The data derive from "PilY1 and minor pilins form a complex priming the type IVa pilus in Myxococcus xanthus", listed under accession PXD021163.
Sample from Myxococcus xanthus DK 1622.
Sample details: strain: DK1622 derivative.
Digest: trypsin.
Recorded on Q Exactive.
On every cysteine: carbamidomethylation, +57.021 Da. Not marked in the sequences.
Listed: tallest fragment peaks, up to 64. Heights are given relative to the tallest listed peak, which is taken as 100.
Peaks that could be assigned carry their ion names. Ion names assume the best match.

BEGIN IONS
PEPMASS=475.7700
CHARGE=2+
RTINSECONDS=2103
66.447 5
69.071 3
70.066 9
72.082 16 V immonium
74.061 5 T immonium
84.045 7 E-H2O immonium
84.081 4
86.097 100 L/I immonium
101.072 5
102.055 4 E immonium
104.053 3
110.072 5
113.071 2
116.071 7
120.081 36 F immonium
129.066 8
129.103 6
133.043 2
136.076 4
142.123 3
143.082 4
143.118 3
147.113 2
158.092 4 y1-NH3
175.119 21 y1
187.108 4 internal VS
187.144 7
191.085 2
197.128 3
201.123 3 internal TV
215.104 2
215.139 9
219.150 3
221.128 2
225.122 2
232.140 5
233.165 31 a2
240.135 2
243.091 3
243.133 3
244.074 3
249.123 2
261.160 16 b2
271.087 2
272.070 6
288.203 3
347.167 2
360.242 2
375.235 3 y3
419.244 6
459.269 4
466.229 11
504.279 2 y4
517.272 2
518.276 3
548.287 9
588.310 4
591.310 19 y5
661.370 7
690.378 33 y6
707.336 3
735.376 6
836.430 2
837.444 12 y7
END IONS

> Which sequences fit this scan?
IFVSETVR
P(correct): 99%

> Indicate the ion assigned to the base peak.
You are looking at L/I immonium at m/z 86.097, which corresponds to the immonium ion of leucine or isoleucine.

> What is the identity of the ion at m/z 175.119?
m/z 175.119 is due to y1, that is, the last residue (R), charge 1+.